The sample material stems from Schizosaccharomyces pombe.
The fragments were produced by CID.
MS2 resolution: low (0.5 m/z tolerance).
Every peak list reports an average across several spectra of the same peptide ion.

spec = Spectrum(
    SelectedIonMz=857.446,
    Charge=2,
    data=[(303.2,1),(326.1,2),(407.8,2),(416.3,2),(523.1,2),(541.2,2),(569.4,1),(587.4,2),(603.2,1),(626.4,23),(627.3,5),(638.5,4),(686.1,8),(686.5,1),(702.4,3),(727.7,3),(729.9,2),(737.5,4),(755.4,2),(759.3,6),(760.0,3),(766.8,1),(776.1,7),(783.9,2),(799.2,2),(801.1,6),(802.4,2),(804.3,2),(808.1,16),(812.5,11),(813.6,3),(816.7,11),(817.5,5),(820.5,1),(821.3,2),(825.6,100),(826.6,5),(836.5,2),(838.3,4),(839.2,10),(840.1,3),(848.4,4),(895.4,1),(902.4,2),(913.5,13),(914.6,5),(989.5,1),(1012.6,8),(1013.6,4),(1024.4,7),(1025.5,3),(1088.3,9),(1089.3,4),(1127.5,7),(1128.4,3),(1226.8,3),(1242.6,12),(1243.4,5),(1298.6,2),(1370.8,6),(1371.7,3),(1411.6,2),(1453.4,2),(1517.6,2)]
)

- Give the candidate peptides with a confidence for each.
  VPM[+15.9949]KDDVTGEPLIQR 0.99

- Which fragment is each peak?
  626.4 -> y5 | 808.1 -> y14(2+) | 913.5 -> y8 | 1242.6 -> y11 | 812.5 -> y7 | 1088.3 -> b10 | 1012.6 -> y9 | 686.1 -> y12(2+) | 1127.5 -> y10 | 759.3 -> y13(2+) | 1370.8 -> y12 | 627.3 -> y5 iso1 | 1243.4 -> y11 iso1 | 914.6 -> y8 iso1 | 848.4 -> precursor-H2O(2+) | 737.5 -> y6-H2O | 1013.6 -> y9 iso1 | 1089.3 -> b10 iso1 | 813.6 -> y7 iso1 | 702.4 -> b6 | 1128.4 -> y10 iso1 | 1371.7 -> y12 iso1 | 902.4 -> b8 | 755.4 -> y6 | 1411.6 -> b13 | 326.1 -> b3-H2O | 416.3 -> y3 | 1298.6 -> b12 | 303.2 -> y2

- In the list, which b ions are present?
  b6, b8, b10, b12 and b13.

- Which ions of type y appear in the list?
  y2, y3, y5, y6, y7, y8, y9, y10, y11, y12, y13 and y14.